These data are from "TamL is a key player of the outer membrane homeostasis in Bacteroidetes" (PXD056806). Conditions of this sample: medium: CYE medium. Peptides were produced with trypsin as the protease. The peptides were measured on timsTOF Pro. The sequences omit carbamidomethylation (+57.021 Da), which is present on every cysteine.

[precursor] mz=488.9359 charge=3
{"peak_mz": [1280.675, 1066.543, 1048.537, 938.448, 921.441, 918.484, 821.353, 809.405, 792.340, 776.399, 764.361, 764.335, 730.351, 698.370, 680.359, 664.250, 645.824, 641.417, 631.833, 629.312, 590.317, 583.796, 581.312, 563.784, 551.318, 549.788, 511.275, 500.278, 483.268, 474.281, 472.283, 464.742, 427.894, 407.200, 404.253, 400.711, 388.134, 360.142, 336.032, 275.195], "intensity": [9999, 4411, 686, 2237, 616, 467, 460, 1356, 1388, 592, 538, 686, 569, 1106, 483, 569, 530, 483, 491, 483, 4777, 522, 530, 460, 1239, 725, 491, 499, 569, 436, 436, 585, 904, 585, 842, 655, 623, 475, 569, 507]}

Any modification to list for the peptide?
No, none to report.

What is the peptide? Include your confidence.
ALTLKEEEFEKK [very strong, 99%]

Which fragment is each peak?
{"388.134": "internal EEE", "404.253": "y3", "551.318": "y4", "581.312": "y9-18^2", "590.317": "y9^2", "631.833": "y10-18^2", "680.359": "y5", "809.405": "y6", "938.448": "y7", "1048.537": "y8-18", "1066.543": "y8", "1280.675": "y10"}